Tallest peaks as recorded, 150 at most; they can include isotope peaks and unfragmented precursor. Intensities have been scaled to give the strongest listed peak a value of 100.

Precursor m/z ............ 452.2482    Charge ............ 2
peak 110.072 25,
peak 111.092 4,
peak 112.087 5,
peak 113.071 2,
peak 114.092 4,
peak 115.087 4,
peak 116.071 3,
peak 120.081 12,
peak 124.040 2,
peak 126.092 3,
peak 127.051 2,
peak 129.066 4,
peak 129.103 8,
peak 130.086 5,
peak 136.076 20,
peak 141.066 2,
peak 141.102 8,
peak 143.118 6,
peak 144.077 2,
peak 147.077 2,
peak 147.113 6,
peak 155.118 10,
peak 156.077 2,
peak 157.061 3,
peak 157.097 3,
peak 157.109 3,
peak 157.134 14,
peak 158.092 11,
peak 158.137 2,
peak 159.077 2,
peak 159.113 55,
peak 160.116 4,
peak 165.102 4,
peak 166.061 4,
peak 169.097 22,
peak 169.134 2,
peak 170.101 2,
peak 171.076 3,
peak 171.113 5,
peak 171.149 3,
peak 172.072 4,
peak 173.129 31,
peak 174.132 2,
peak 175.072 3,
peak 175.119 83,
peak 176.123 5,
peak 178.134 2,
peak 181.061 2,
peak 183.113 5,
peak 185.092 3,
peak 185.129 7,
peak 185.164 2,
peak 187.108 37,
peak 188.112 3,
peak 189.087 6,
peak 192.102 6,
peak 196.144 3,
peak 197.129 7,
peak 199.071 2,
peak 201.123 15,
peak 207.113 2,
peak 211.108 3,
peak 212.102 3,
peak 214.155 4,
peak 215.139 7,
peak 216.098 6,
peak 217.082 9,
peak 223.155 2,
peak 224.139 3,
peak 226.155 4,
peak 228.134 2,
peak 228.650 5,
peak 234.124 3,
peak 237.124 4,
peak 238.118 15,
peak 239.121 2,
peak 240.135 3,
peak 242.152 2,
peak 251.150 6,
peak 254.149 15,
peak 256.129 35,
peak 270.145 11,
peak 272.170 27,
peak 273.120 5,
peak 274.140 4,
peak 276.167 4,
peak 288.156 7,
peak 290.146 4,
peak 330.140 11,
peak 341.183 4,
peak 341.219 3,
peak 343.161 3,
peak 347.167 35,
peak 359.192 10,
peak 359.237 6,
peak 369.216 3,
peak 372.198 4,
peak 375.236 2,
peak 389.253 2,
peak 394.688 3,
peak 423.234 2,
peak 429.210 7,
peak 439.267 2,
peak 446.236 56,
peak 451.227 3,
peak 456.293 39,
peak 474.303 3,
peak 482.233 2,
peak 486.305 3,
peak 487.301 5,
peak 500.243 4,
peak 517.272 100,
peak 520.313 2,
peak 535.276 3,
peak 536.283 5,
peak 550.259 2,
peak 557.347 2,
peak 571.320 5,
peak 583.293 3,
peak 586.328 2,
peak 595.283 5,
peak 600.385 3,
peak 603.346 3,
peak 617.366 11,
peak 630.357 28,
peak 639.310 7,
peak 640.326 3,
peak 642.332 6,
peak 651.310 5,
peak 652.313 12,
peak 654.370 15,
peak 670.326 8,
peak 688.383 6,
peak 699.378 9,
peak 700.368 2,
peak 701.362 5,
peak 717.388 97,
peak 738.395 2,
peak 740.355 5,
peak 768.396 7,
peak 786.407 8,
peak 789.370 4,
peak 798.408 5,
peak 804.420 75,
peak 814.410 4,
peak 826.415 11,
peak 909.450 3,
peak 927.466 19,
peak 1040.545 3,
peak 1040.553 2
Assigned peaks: y1 175.119, y2 290.146, y3 347.167, y4 446.236, y5 517.272, y6 630.357, y7 717.388, y8 804.420, b2 187.108, b3 274.140, y1-H2O 157.109, y1-NH3 158.092, y2-NH3 273.120, y3-NH3 330.140, y4-NH3 429.210, y5-NH3 500.243, y7-H2O 699.378, y7-NH3 700.368, y8-H2O 786.407, b2-H2O 169.097, b3-H2O 256.129, b4-H2O 369.216, a2 159.113, internal VG-CO 129.103, internal AV-CO 143.118, internal SS-CO 147.077, internal SS-H2O 157.061, internal VG 157.097, internal LA-CO 157.134, internal AV 171.113, internal SL-CO 173.129, internal SS 175.072, internal SL-H2O 183.113, internal LA 185.129, internal SL 201.123, internal AVG 228.134, internal SSL-H2O 270.145, internal SSL 288.156, internal LAVG 341.219, internal AVGD 343.161, internal SSLA 359.192, imm(R-NH3) 112.087, internal LA-CO isotope 158.137, a2 isotope 160.116, b2-H2O isotope 170.101, internal SL-CO isotope 174.132, y1 isotope 176.123, b2 isotope 188.112
Best hit: VSSLAVGDR
Confidence in the match: 99%
Calculated monoisotopic mass: 902.4821 Da
Intensity explained: 60%
Backbone bonds with an ion: 8 of 8
Measured neutral mass: 902.482 Da

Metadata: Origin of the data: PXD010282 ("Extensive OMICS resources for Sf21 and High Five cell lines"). Species listed for the study: Spodoptera frugiperda and Trichoplusia ni. Conditions of this sample: strain: Sf21; material: cells; extract: tryptic peptides, high pH reversed-phase prefractionated; method: MaxQuant Andromeda peak list, HCD FTMS. The digesting enzyme was trypsin. Peaks come from MaxQuant's processed lists, in which most multiply charged fragments are given as 1+.